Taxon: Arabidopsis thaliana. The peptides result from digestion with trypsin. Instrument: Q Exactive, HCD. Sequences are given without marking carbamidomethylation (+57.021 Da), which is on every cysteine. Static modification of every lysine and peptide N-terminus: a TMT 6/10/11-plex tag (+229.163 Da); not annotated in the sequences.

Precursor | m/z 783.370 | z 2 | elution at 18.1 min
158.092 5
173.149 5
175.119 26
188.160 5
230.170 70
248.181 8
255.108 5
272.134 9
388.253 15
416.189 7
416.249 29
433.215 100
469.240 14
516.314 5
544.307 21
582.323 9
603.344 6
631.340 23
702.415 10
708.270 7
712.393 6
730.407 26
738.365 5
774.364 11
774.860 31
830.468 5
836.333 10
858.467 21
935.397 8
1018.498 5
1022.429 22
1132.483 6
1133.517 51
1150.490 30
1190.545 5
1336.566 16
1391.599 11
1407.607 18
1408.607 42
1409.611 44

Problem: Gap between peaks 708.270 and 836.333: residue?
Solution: That is a gap of 128.063, so it matches glutamine (Q) (residue mass 128.059).

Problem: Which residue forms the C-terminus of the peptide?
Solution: R, arginine.

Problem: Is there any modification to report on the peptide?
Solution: None.

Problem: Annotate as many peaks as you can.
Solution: {"175.119": "y_1", "433.215": "y_4", "708.270": "y_6", "836.333": "y_7", "935.397": "y_8", "1022.429": "y_9", "1150.490": "y_10", "416.249": "b_1", "544.307": "b_2", "631.340": "b_3", "730.407": "b_4", "858.467": "b_5", "1018.498": "b_6", "1133.517": "b_7", "1190.545": "b_8", "158.092": "y_1-NH3", "272.134": "y_2-NH3", "416.189": "y_4-NH3", "1132.483": "y_10-H2O", "712.393": "b_4-H2O", "388.253": "a_1", "516.314": "a_2", "603.344": "a_3", "702.415": "a_4", "830.468": "a_5", "774.364": "precursor-H2O++", "774.860": "precursor-NH3++", "230.170": "intact tag"}

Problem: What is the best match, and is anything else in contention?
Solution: WQSVQCDGSNR
P(correct): 99%

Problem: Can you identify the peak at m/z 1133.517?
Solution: m/z 1133.517: b_7, the first 7 residues (WQSVQCD), charge 1+.

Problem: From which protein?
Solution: Receptor-like kinase TMK3 (TMK3, Q9SIT1), residues 56 to 66 (not unique: other genes encoding it, 3).

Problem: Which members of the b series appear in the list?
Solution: b1, b2, b3, b4, b5, b6, b7 and b8.

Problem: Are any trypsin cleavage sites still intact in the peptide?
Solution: Zero.